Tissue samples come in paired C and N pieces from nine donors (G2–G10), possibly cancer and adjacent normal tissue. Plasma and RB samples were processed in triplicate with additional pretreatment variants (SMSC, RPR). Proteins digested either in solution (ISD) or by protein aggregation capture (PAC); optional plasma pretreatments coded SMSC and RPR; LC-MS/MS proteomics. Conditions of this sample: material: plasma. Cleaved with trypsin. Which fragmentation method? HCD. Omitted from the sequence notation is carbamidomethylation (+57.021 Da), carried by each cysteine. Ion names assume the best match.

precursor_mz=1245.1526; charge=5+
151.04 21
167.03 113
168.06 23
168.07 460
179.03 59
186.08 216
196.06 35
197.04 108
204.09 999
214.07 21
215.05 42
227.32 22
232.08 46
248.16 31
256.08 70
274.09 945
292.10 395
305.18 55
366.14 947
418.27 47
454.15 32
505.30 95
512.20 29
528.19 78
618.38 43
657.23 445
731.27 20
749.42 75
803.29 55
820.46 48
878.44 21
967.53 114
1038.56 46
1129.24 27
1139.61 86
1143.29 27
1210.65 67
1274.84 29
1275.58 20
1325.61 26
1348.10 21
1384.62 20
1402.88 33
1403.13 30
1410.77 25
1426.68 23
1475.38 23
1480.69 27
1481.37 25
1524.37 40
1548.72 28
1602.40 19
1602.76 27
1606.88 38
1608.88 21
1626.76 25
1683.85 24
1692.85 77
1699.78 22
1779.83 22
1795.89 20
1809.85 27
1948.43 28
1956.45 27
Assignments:
- y2, 248.16
- y3, 305.18
- y4, 418.27
- y5, 505.30
- y6, 618.38
- y7, 749.42
- y8, 820.46
- y9, 967.53
- y10, 1038.56
- y11, 1139.61
- y12, 1210.65
- y14, 1410.77
- y16, 1606.88
- HexNAc-2H2O, 168.07
- HexNAc-H2O, 186.08
- HexNAc, 204.09
- NeuAc-H2O, 274.09
- NeuAc, 292.10
- HexHexNAc, 366.14
- HexHexNAcFuc, 512.20
- Hex2HexNAc, 528.19
- HexHexNAcNeuAc, 657.23
- Y1++, 1692.85
- Y4++, 1956.45
Call: QLAHQSN(+3040.07)STNIFFSPVSIATAFAMLSLGTK (prob. 90%)
Modifications: an N-glycan of composition HexNAc5Hex8Fuc1NeuAc2 on N7
Monoisotopic mass: 6220.6960 Da
Precursor mass error: +4.9 ppm
Explained intensity: 80%
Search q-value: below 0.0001
Measured neutral mass: 6220.727 Da
Residues whose order the peaks leave open: Q1-S14, P15-V16, S17-I18, T29-K30